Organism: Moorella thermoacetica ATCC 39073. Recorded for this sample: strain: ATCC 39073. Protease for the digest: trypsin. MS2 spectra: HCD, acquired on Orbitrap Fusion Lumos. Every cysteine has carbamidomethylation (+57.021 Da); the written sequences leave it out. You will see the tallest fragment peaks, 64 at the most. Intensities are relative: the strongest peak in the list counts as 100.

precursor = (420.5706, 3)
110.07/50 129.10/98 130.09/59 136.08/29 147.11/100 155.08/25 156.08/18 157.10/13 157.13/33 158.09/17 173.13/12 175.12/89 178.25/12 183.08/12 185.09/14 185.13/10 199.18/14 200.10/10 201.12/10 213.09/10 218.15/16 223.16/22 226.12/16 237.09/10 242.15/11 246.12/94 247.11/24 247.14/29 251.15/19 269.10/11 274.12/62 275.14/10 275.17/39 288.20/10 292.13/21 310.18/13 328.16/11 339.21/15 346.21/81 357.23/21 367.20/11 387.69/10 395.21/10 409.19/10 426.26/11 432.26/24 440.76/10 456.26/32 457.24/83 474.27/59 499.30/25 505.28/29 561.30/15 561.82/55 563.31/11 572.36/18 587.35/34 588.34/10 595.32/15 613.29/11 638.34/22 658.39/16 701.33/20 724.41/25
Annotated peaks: 175.12 [y1], 499.30 [y5], 724.41 [y7], 440.76 [y8(2+)], 505.28 [y9(2+)], 561.82 [y10(2+)], 251.15 [b2], 158.09 [y1-17], 223.16 [a2], 110.07 [immonium H]
Plausible peptides:
- HLERPQPGVAR - very strong
Modifications: none; Elemental formula: C54H90N20O15; Calculated mass: 1258.6895 Da; Bond coverage: 6 of 10; Residues the ladder does not order: P5-Q6, P7-A10